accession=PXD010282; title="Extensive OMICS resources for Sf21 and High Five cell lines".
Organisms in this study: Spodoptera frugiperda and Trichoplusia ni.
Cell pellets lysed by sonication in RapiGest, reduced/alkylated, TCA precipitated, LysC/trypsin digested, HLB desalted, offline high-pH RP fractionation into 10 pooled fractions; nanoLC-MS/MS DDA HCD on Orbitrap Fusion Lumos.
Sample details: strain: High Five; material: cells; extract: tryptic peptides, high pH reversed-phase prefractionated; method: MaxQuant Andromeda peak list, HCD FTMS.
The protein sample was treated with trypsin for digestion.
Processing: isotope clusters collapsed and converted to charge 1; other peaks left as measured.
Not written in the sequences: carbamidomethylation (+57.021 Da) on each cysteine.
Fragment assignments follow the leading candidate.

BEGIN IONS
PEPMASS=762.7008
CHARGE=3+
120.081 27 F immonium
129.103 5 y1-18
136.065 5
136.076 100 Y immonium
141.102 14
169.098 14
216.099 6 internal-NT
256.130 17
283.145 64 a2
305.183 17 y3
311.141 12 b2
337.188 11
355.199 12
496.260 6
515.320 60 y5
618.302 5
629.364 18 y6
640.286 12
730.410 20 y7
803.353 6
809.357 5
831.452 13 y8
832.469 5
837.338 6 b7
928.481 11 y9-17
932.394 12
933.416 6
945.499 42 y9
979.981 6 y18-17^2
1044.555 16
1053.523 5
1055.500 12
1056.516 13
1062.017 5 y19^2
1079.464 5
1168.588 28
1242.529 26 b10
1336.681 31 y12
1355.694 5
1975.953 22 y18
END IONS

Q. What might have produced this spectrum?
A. YFNSGMHLYEVNTTNPLGTK
Estimated confidence: secure
Not ruled out: none

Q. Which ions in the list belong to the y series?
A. y3, y5, y6, y7, y8, y9, y12, y18 and y19.

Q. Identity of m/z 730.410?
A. The signal at m/z 730.410 corresponds to y7, namely the last 7 residues (TNPLGTK), charge 1+.

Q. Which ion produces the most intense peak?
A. m/z 136.076: Y immonium, the immonium ion of tyrosine.